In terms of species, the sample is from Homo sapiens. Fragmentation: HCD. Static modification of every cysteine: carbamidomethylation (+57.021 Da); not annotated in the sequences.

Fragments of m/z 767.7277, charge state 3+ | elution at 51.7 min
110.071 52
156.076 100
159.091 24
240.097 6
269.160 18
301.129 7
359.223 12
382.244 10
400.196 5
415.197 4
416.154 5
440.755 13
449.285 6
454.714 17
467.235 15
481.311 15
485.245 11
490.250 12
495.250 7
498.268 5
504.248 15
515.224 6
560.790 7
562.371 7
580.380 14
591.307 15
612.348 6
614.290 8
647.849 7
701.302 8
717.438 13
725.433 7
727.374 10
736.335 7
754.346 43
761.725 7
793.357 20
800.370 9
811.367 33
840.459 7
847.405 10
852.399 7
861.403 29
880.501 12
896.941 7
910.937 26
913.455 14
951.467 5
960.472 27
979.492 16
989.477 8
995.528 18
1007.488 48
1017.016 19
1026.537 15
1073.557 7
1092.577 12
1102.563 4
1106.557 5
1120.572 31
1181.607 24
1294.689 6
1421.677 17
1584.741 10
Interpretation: Q(deam)QARPGDGPVIWDYHVVLLH, 95%
PTMs: deamidation on Q1; Formula: C106H157N29O29; Calculated monoisotopic mass: 2300.1702 Da; Precursor error: -3.9 ppm; Intensity explained: 86%; Backbone bonds with an ion: 14 of 19; Taxon: Homo sapiens; Precursor neutral mass: 2300.161 Da
Peak labels: 156.076 = y1, 269.160 = y2, 382.244 = y3, 481.311 = y4, 580.380 = y5, 717.438 = y6, 359.223 = y6++, 880.501 = y7, 440.755 = y7++, 995.528 = y8, 498.268 = y8++, 1181.607 = y9, 591.307 = y9++, 1294.689 = y10, 647.849 = y10++, 485.245 = b4, 754.346 = b7, 811.367 = b8, 454.714 = b9++, 1007.488 = b10, 504.248 = b10++, 1120.572 = b11, 560.790 = b11++, 1421.677 = b13, 1584.741 = b14, 861.403 = b15++, 910.937 = b16++, 960.472 = b17++, 1017.016 = b18++, 1073.557 = b19++, 240.097 = b2-H2O, 467.235 = b4-H2O, 736.335 = b7-H2O, 793.357 = b8-H2O, 989.477 = b10-H2O, 1102.563 = b11-H2O, 852.399 = b15-H2O++, 951.467 = b17-H2O++, 979.492 = a10, 1092.577 = a11, 761.725 = precursor-H2O+++, 301.129 = internal YH, 400.196 = internal YHV, 415.197 = internal IWD, 416.154 = internal DYH, 449.285 = internal HVVL, 515.224 = internal DYHV, 110.071 = immonium H, 159.091 = immonium W